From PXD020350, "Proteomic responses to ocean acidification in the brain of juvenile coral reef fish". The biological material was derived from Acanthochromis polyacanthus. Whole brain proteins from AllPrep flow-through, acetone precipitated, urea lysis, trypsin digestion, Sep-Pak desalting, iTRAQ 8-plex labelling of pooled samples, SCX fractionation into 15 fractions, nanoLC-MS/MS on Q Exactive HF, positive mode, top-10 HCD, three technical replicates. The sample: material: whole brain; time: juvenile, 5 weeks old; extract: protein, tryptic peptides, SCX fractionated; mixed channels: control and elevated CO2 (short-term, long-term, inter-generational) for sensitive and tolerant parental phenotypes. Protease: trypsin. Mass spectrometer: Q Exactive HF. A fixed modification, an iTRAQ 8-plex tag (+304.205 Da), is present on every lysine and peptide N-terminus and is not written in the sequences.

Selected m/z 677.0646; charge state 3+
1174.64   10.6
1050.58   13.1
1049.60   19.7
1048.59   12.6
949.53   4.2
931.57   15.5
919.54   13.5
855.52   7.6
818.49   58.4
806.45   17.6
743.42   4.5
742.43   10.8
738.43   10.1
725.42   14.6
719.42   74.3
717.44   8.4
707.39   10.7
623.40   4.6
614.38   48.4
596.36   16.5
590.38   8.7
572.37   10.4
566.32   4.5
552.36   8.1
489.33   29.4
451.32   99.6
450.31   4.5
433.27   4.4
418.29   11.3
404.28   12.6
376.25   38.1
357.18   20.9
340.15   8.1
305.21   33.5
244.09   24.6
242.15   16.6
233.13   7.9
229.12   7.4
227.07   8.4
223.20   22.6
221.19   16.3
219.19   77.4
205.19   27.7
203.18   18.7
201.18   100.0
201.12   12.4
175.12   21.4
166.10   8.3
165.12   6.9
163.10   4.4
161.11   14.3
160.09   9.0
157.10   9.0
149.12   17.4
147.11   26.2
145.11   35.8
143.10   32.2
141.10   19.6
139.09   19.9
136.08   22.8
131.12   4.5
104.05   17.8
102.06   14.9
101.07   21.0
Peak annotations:
Q immonium	101.07
E immonium	102.06
Y immonium	136.08
tag ion	305.21
int. LQD	357.18
b1+	376.25
y1+	451.32
b2+	489.33
b3-H2O+	572.37
b3+	590.38
y2+	614.38
b4+	719.42
y3-NH3+	725.42
y3+	742.43
b5+	818.49
y4+	855.52
b6+	931.57
b8+	1174.64
Rank 1: AITEVLQDLQYK
Probability correct: 0.99
Modified residues: only the fixed ones
Monoisotopic mass: 2028.1717 Da
Precursor mass error: +0.2 ppm
Share of listed intensity explained: 41%
Backbone bonds with an ion: 10 of 11
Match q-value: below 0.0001
Measured neutral mass: 2028.172 Da